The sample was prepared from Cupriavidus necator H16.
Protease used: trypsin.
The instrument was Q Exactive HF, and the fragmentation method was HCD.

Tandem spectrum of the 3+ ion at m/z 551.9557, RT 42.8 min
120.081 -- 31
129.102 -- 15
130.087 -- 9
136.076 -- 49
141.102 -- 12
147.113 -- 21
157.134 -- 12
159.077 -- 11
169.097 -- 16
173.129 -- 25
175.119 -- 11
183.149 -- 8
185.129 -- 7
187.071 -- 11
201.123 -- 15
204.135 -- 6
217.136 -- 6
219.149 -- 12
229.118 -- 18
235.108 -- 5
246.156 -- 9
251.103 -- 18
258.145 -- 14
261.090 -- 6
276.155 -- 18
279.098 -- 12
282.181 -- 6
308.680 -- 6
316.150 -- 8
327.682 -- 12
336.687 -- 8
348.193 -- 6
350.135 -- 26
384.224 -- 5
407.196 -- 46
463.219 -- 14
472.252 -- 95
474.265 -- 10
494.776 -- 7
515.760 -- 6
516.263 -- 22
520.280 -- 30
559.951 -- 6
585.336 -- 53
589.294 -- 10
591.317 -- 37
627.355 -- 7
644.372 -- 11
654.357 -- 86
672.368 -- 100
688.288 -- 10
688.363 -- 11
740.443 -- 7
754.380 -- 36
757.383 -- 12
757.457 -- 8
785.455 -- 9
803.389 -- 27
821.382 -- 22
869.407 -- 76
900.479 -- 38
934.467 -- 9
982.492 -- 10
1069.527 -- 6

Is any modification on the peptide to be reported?
No, nothing to report.

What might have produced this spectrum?
RVTDISIDYAIMEK
ID confidence: 0.99
Could also be: none found

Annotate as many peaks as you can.
- 120.081: b2-NH3^2
- 129.102: y1-H2O
- 130.087: y1-NH3
- 136.076: imm(Y)
- 147.113: y1
- 157.134: int(AI-CO)
- 173.129: int(VT-CO)
- 185.129: int(AI)
- 201.123: int(VT)
- 229.118: int(DI)
- 235.108: int(YA)
- 251.103: int(DY-CO)
- 258.145: y2-H2O
- 261.090: int(ME)
- 276.155: y2
- 279.098: int(DY)
- 316.150: int(VTD)
- 327.682: b6-H2O^2
- 336.687: b6^2
- 348.193: int(YAI)
- 350.135: int(DYA)
- 384.224: b7-H2O^2
- 407.196: y3
- 463.219: int(IDYA)
- 472.252: b4
- 520.280: y4
- 585.336: b5
- 591.317: y5
- 644.372: a6
- 654.357: b6-H2O
- 672.368: b6
- 754.380: y6
- 757.457: a7
- 785.455: b7
- 869.407: y7
- 900.479: b8
- 982.492: y8
- 1069.527: y9

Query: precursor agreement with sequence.
The theoretical m/z is 551.9554, which gives an error of +0.6 ppm.

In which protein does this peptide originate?
mannose-1-phosphate guanylyltransferase (manC2, Q0K7P0), residues 251 to 264.